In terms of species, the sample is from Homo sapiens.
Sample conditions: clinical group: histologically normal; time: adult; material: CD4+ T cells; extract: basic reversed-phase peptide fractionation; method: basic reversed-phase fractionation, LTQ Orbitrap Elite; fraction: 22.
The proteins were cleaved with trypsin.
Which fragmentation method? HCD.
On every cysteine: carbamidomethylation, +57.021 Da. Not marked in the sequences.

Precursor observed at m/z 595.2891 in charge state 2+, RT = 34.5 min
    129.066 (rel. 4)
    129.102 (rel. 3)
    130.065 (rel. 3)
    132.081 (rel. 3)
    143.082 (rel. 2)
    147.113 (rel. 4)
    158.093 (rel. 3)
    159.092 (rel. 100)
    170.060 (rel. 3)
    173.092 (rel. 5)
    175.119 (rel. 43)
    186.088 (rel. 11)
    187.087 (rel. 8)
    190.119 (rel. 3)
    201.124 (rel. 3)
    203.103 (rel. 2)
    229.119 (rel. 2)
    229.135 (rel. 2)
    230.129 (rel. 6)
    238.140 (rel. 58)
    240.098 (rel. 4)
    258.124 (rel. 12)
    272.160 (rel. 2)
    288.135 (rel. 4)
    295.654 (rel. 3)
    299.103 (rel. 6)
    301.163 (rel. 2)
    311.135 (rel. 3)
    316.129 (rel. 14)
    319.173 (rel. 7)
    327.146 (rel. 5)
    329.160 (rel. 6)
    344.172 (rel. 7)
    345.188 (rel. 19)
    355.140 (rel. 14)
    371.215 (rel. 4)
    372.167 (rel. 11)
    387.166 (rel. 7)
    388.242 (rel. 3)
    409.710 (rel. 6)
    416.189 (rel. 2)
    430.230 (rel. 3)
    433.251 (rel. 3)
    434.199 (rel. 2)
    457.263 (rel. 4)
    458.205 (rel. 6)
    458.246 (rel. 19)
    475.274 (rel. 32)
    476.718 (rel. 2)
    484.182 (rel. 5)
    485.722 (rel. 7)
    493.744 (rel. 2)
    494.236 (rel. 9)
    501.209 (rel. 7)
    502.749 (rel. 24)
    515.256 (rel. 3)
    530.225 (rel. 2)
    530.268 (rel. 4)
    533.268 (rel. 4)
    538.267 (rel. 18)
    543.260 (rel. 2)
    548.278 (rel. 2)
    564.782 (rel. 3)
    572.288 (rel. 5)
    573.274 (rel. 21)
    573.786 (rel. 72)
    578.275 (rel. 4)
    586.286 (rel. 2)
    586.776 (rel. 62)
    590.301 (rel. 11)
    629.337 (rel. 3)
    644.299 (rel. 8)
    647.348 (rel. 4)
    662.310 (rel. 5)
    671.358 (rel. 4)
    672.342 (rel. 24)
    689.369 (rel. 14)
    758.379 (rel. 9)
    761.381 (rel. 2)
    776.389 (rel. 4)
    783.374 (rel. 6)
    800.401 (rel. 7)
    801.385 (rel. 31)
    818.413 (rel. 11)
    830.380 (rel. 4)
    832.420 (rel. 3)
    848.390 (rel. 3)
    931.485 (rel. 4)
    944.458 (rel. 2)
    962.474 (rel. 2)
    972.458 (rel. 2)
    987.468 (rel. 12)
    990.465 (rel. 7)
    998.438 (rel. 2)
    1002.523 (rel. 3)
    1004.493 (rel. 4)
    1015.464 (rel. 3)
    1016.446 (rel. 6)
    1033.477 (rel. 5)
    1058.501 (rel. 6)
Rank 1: (carb)-AAWEVDSGRR
Probability: 99%
Modified residues: carbamylation on the N-terminus; Source protein: Medium-chain specific acyl-CoA dehydrogenase, mitochondrial (ACADM, P11310); Order not fixed by the main ion series: G8-R9
Peak identities: 158.09 [a2] | 159.09 [Imm-W] | 175.12 [y1] | 186.09 [b2] | 201.12 [int(EV-CO)] | 229.12 [int(EV)] | 230.13 [int(AW-CO)] | 258.12 [int(AW)] | 288.14 [int(WE-CO)] | 295.65 [y5(2+)] | 301.16 [int(SGR)] | 316.13 [int(WE)] | 344.17 [a3] | 345.19 [y6(2+)] | 371.22 [y3-NH3] | 372.17 [b3] | 387.17 [int(AWE)] | 388.24 [y3] | 409.71 [y7(2+)] | 416.19 [int(DSGR)] | 457.26 [y4-H2O] | 458.25 [y4-NH3] | 475.27 [y4] | 493.74 [y8-H2O(2+)] | 494.24 [y8-NH3(2+)] | 501.21 [b4] | 502.75 [y8(2+)] | 530.23 [int(WEVD)] | 538.27 [y9(2+)] | 572.29 [y5-H2O] | 573.27 [y5-NH3] | 586.29 [precursor-H2O(2+)] | 586.78 [precursor-NH3(2+)] | 590.30 [y5] | 671.36 [y6-H2O] | 672.34 [y6-NH3] | 689.37 [y6] | 800.40 [y7-H2O] | 801.39 [y7-NH3] | 818.41 [y7] | 987.47 [y8-NH3] | 998.44 [b9-NH3] | 1004.49 [y8] | 1015.46 [b9] | 1058.50 [y9-NH3]